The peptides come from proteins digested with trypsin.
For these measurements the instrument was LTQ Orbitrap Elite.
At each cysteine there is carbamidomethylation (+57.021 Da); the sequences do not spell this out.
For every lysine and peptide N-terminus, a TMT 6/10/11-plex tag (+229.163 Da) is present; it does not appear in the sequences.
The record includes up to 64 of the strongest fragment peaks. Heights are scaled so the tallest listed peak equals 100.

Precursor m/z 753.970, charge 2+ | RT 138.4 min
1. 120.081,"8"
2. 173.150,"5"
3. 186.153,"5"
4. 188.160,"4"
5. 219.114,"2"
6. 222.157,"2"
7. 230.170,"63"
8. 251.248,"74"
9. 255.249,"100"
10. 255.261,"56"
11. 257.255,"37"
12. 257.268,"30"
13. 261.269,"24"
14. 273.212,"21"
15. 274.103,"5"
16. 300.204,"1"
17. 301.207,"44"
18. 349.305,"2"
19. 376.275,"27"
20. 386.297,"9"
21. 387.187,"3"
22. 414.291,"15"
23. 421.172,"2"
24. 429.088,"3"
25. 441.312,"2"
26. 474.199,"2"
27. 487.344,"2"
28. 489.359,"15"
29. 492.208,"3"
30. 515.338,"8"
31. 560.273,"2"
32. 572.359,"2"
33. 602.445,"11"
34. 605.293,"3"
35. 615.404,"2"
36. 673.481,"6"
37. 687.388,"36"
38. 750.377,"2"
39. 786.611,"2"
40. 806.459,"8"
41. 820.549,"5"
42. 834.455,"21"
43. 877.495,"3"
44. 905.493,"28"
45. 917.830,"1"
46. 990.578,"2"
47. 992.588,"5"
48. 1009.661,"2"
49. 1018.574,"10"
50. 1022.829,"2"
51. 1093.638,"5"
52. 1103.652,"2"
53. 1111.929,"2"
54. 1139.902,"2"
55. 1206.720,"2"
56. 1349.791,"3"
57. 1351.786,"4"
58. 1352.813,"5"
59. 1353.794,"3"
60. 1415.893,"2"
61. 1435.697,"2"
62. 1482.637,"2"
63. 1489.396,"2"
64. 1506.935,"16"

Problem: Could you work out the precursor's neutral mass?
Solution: It is 1505.925 Da, since (m/z − 1.00728) × 2 gives that value.

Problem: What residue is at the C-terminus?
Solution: K, lysine.

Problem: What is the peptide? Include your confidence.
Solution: AITGDFALIK
Certainty: almost certain
Not ruled out: n/a

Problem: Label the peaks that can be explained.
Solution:
mz,ion
120.081,immonium F
230.170,whole tag
273.212,a1
274.103,int. TGD
301.207,b1
376.275,y1
386.297,a2
387.187,int. ITGD
414.291,b2
421.172,int. TGDF
487.344,a3
489.359,y2
515.338,b3
572.359,b4
602.445,y3
673.481,y4
687.388,b5
806.459,a6
820.549,y5
834.455,b6
877.495,a7
905.493,b7
990.578,a8
992.588,y7
1018.574,b8
1093.638,y8
1206.720,y9
1506.935,p